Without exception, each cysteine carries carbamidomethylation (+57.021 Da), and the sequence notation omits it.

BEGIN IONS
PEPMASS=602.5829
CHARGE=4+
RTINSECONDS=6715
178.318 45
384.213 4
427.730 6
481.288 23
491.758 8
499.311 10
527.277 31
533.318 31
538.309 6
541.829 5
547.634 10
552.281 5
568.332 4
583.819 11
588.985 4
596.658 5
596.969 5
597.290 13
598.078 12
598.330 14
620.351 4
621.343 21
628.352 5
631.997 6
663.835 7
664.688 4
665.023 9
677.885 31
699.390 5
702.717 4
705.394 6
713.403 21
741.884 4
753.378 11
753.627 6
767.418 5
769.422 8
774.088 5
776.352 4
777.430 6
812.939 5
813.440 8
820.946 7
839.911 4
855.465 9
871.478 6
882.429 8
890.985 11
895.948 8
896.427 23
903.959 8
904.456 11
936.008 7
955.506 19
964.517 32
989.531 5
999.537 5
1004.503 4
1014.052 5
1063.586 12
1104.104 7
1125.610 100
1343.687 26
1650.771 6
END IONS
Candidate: HQVVGVFSQALCRPLAEVLQR
Reliability: 99%
Competing matches: none in contention
Mods: only the fixed ones | Chemical formula: C106H175N33O29S | Mass error: +2.9 ppm | Explained intensity: 74% | Cleavages seen: 17 of 20 | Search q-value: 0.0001 | Measured neutral mass: 2406.302 Da
Assigned peaks:
621.343,y_10++
677.885,y_11++
713.403,y_12++
777.430,y_13++
820.946,y_14++
547.634,y_14+++
596.658,y_15+++
499.311,z_4
628.352,z_5
699.390,z_6
533.318,z_9++
705.394,z_12++
769.422,z_13++
812.939,z_14++
936.008,z_16++
964.517,z_17++
1014.052,z_18++
1063.586,z_19++
620.351,b_6
767.418,b_7
384.213,b_7++
427.730,b_8++
491.758,b_9++
527.277,b_10++
583.819,b_11++
663.835,b_12++
741.884,b_13++
664.688,b_18+++
481.288,c_4
538.309,c_5
871.478,c_8
999.537,c_9
1343.687,c_12
855.465,c_15++
890.985,c_16++
955.506,c_17++
1125.610,c_20++
598.078,p-H2O++++
598.330,p-NH3++++
665.023,b_18+++ iso1
813.440,z_14++ iso1

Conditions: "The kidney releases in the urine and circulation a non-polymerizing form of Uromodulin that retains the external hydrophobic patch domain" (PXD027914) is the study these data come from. The sample: organism: Homo sapiens; method: Orbitrap Fusion Lumos, trypsin digest, EThcD. Digestion enzyme: trypsin. Fragmented by EThcD.